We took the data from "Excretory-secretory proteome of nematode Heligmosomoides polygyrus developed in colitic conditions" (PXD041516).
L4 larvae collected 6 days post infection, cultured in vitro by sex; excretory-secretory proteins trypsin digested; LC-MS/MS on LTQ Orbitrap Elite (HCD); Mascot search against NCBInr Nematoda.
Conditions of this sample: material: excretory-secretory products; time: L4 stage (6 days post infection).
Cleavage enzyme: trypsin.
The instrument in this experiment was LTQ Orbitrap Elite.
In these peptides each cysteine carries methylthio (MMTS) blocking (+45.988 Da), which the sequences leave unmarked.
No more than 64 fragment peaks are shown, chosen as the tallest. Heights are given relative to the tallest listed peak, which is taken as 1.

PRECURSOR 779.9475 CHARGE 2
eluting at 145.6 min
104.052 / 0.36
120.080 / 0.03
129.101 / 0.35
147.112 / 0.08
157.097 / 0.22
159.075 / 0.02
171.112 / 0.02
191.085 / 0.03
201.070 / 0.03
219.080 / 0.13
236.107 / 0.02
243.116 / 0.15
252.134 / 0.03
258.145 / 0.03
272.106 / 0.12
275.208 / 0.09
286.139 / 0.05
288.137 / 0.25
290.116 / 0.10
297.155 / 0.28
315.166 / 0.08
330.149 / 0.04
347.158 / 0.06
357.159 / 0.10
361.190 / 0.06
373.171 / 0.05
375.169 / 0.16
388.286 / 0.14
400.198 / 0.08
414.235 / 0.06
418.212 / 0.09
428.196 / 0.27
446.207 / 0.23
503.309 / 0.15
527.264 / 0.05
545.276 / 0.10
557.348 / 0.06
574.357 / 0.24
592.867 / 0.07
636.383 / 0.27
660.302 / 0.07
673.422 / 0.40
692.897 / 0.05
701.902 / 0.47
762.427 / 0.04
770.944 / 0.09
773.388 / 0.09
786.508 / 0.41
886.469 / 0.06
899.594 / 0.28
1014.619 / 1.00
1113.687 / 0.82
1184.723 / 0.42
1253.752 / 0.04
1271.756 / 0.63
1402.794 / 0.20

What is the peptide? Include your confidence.
GVMSAVDLIVADLKK
Confidence: 0.99
Close rivals: none found

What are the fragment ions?
147.112 -> y_1; 275.208 -> y_2; 574.357 -> y_5; 673.422 -> y_6; 786.508 -> y_7; 899.594 -> y_8; 1014.619 -> y_9; 1113.687 -> y_10; 557.348 -> y_10++; 1184.723 -> y_11; 592.867 -> y_11++; 1271.756 -> y_12; 636.383 -> y_12++; 1402.794 -> y_13; 701.902 -> y_13++; 157.097 -> b_2; 288.137 -> b_3; 375.169 -> b_4; 446.207 -> b_5; 545.276 -> b_6; 660.302 -> b_7; 773.388 -> b_8; 886.469 -> b_9; 1253.752 -> y_12-H2O; 692.897 -> y_13-H2O++; 357.159 -> b_4-H2O; 428.196 -> b_5-H2O; 527.264 -> b_6-H2O; 129.101 -> a_2; 418.212 -> a_5; 770.944 -> prec-H2O++; 159.075 -> int SA; 171.112 -> int AV; 191.085 -> int MS-CO; 201.070 -> int MS-H2O; 219.080 -> int MS; 258.145 -> int SAV; 272.106 -> int MSA-H2O; 286.139 -> int AVD; 290.116 -> int MSA; 373.171 -> int SAVD; 104.052 -> immonium M

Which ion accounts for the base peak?
The peak at m/z 1014.619 is y_9: the last 9 residues (DLIVADLKK), charge 1+.

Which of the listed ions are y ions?
y1, y2, y5, y6, y7, y8, y9, y10, y11, y12 and y13.